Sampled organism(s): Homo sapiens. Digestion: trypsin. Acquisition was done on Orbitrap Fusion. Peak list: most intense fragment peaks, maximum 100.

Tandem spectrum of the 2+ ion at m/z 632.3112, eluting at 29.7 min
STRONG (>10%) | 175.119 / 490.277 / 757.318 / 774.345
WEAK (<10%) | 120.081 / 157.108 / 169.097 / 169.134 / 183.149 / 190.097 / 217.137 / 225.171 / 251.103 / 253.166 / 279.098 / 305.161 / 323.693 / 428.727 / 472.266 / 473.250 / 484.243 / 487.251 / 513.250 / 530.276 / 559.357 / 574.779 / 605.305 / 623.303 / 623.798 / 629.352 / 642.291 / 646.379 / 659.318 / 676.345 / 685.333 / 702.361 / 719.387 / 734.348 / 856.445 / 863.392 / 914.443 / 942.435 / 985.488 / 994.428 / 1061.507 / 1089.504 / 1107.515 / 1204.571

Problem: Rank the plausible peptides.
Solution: RLMEEDPAFR (confident, 99%)

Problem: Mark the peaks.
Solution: 120.08 imm. F, 157.11 y1-H2O, 169.10 internal-PA, 175.12 y1, 253.17 b2-NH3, 305.16 y2-NH3, 472.27 y4-H2O, 473.25 y4-NH3, 490.28 y4, 513.25 b4-NH3, 530.28 b4, 605.31 y5, 623.30 precursor-H2O 2+, 623.80 precursor-NH3 2+, 642.29 b5-NH3, 659.32 b5, 734.35 y6, 757.32 b6-NH3, 774.35 b6, 863.39 y7, 914.44 a8, 942.44 b8, 994.43 y8, 1061.51 a9, 1089.50 b9, 1107.52 y9

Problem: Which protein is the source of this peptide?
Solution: Kinesin-like protein KIF1C (KIF1C, O43896), residues 926 to 935.

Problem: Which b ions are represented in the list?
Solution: b4, b5, b6, b8 and b9.

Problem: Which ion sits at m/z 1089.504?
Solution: m/z: 1089.504 | Ion: b9 | Description: the first 9 residues (RLMEEDPAF), charge 1+

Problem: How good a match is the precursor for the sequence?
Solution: The computed m/z is 632.3112; the error is therefore +0.1 ppm.